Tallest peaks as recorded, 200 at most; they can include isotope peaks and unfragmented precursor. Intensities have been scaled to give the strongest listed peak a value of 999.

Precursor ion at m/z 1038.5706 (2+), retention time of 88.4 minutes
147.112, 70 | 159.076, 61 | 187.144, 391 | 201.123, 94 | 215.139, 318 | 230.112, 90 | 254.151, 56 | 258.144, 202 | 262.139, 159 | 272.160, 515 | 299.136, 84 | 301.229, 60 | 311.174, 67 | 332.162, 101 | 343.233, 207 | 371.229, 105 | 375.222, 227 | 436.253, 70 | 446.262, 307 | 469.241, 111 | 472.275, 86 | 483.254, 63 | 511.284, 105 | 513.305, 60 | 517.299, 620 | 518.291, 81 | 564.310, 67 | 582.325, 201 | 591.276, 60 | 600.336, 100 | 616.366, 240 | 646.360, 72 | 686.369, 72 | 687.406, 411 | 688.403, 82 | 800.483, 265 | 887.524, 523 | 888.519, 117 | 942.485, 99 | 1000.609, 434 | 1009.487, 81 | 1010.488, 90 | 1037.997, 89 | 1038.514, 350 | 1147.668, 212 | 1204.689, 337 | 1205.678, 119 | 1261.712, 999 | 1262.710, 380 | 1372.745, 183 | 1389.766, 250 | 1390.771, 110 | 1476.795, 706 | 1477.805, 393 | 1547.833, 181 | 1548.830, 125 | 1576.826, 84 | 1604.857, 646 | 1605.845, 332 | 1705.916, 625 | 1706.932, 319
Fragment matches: 147.112 = y1+, 159.076 = internal-TG, 187.144 = a2+, 201.123 = internal-VT, 215.139 = b2+, 230.112 = internal-TGA, 254.151 = b3-H2O+, 258.144 = internal-GVT, 262.139 = y2+, 272.160 = b3+, 343.233 = a4+, 371.229 = b4+, 375.222 = y3+, 446.262 = y4+, 472.275 = b5+, 511.284 = b6-H2O+, 517.299 = y5+, 582.325 = b7-H2O+, 600.336 = b7+, 616.366 = y6+, 687.406 = y7+, 688.403 = y7+ M+1, 800.483 = y8+, 887.524 = y9+, 1000.609 = y10+, 1147.668 = y11+, 1204.689 = y12+, 1261.712 = y13+, 1262.710 = y13+ M+1, 1372.745 = y14-NH3+, 1389.766 = y14+, 1390.771 = y14+ M+1, 1476.795 = y15+, 1477.805 = y15+ M+1, 1547.833 = y16+, 1548.830 = y16+ M+1, 1604.857 = y17+, 1705.916 = y18+, 1706.932 = y18+ M+1
Candidate sequences:
1. TLGVTGASQGGFLSLAVAALDK (confident, 99%)
Chemical formula: C92H154N24O30; Theoretical neutral mass: 2075.1263 Da; Explained intensity: 83%; Observed mass: 2075.127 Da; Stretches of unproven order: T1-L2

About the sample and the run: The material is from Segatella baroniae B14. Enzymatic digestion was performed using trypsin. Recorded with HCD fragmentation (instrument: Q Exactive HF).